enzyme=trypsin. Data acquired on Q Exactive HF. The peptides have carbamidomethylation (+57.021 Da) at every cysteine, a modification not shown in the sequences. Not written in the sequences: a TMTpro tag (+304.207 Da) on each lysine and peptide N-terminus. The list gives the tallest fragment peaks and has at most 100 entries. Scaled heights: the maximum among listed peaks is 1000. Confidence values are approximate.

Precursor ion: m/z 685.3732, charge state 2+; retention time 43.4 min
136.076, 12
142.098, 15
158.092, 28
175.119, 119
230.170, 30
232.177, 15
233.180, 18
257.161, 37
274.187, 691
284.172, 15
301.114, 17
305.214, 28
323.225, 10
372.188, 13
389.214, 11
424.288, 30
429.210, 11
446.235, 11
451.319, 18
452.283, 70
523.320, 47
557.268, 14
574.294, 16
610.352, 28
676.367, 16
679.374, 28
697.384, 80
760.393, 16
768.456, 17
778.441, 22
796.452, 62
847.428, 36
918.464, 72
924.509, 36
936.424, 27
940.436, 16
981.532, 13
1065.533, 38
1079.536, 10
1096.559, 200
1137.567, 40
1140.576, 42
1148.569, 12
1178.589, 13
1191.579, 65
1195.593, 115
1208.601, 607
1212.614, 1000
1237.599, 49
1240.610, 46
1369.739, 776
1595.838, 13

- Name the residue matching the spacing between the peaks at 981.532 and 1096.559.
  The observed gap, 115.027, agrees with the residue mass of aspartate (D), 115.027.

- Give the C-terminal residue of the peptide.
  Residue: arginine (R).

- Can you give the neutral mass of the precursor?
  1368.732 Da. Working: subtract the proton mass 1.00728 from the m/z, then multiply by 2.

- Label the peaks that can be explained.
  175.119 (y1) | 274.187 (y2) | 389.214 (y3) | 446.235 (y4) | 574.294 (y5) | 760.393 (y7) | 847.428 (y8) | 918.464 (y9) | 452.283 (b1) | 523.320 (b2) | 610.352 (b3) | 697.384 (b4) | 796.452 (b5) | 924.509 (b6) | 981.532 (b7) | 1096.559 (b8) | 158.092 (y1-NH3) | 257.161 (y2-NH3) | 372.188 (y3-NH3) | 429.210 (y4-NH3) | 557.268 (y5-NH3) | 679.374 (b4-H2O) | 778.441 (b5-H2O) | 1079.536 (b8-NH3) | 424.288 (a1) | 768.456 (a5) | 676.367 (parent-H2O 2+) | 1369.739 (parent) | 301.114 (int QGD) | 305.214 (tag ion)

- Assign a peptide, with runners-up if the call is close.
  FASSVQGDVR 99%

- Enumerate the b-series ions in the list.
  b1, b2, b3, b4, b5, b6, b7 and b8.

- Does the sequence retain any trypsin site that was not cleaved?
  None.